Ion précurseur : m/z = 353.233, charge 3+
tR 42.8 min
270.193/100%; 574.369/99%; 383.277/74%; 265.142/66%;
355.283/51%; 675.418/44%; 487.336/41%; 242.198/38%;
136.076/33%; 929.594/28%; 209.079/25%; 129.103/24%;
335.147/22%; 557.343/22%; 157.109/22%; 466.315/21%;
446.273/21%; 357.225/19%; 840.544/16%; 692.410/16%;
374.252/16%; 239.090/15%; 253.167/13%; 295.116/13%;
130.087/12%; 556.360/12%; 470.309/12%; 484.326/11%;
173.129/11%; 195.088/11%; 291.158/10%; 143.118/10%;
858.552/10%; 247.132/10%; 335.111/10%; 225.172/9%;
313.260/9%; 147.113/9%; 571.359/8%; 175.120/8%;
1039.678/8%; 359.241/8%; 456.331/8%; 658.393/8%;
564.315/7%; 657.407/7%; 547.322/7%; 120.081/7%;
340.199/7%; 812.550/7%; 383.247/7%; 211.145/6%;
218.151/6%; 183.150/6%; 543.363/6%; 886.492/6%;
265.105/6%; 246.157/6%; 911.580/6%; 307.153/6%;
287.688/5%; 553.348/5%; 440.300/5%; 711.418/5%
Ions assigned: 147.113 is y1+, 218.151 is y2+, 374.252 is y3+, 487.336 is y4+, 574.369 is y5+, 287.688 is y5++, 675.418 is y6+, 270.193 is b2+, 383.277 is b3+, 484.326 is b4+, 571.359 is b5+, 840.544 is b7+, 911.580 is b8+, 129.103 is y1-H2O+, 130.087 is y1-NH3+, 357.225 is y3-NH3+, 470.309 is y4-NH3+, 556.360 is y5-H2O+, 557.343 is y5-NH3+, 657.407 is y6-H2O+, 658.393 is y6-NH3+, 253.167 is b2-NH3+, 466.315 is b4-H2O+, 553.348 is b5-H2O+, 242.198 is a2+, 355.283 is a3+, 456.331 is a4+, 543.363 is a5+, 812.550 is a7+
Putative peptide: RLLTSLRAK (confidence 0.99)
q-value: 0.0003

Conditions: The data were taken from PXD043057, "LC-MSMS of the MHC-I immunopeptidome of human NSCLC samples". Biological source: Homo sapiens. Protease treatment was omitted before the peptides were measured. MS/MS acquired on orbitrap.